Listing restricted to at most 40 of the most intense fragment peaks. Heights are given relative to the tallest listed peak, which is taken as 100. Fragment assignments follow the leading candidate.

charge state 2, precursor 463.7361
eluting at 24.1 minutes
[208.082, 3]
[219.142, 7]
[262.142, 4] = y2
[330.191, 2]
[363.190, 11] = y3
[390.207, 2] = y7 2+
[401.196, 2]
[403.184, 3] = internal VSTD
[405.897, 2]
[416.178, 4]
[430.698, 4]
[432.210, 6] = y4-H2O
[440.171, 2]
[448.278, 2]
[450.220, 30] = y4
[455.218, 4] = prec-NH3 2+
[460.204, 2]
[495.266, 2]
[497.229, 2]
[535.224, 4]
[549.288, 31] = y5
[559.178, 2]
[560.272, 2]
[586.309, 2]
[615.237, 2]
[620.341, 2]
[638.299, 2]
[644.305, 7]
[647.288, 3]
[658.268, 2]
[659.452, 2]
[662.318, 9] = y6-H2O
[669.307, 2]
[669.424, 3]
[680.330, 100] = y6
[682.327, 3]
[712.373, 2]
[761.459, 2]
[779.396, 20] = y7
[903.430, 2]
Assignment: FVMVSTDK
Estimated probability: 99%
Mods: none | Molecular formula: C41H67N9O13S | Calculated monoisotopic mass: 925.4579 Da | Share of listed intensity explained: 74% | Cleavages seen: 6 of 7 | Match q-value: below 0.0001 | Measured neutral mass: 925.458 Da | Order not fixed by the main ion series: D7-K8

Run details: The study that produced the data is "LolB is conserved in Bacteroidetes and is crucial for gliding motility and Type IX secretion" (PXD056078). Source organism: Flavobacterium johnsoniae. The proteins had been digested by trypsin. Tandem mass spectra were obtained on timsTOF Pro.